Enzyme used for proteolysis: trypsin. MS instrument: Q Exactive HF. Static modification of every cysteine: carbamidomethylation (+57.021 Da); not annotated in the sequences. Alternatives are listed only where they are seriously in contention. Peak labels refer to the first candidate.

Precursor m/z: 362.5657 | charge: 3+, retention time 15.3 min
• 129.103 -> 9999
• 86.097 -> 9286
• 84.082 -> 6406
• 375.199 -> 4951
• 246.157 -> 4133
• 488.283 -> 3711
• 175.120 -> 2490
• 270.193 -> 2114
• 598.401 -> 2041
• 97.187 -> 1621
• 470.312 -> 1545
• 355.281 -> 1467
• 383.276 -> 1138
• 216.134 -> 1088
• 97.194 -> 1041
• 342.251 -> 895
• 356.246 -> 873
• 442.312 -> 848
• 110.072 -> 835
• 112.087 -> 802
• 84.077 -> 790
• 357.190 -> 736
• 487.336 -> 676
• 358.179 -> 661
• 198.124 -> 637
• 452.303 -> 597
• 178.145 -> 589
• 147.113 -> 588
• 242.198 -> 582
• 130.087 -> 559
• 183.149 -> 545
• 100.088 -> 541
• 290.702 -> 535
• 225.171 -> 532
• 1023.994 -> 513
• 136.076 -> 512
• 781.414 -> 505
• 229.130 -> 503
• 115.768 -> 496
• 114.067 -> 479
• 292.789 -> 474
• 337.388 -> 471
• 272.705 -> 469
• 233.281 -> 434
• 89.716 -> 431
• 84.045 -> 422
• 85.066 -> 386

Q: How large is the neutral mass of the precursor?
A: 1084.675 Da. Working: subtract the proton mass 1.00728 from the m/z, then multiply by 3.

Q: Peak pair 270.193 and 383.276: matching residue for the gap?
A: That is a gap of 113.083, so it matches leucine or isoleucine (L/I) (residue mass 113.084).

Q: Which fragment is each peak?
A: [(175.120, "y(1)"), (246.157, "y(2)"), (375.199, "y(3)"), (488.283, "y(4)"), (270.193, "b(2)"), (383.276, "b(3)"), (470.312, "b(4)"), (598.401, "b(5)"), (356.246, "b(6) 2+"), (229.130, "y(2)-NH3"), (357.190, "y(3)-H2O"), (358.179, "y(3)-NH3"), (452.303, "b(4)-H2O"), (290.702, "b(5)-H2O 2+"), (242.198, "a(2)"), (355.281, "a(3)"), (442.312, "a(4)"), (198.124, "internal SK-H2O"), (216.134, "internal SK"), (84.045, "immonium E-H2O"), (84.082, "immonium K-NH3"), (86.097, "immonium L/I"), (112.087, "immonium R-NH3")]

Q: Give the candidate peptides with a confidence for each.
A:
  RIISKLEAR (prob. 0.99)

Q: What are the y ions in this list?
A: y1, y2, y3 and y4.

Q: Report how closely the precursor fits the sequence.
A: The theoretical value, m/z 362.5645, yields a relative error of +3.3 ppm.

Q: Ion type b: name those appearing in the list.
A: b2, b3, b4, b5 and b6.

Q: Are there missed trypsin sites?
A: 2, located after R1 and K5.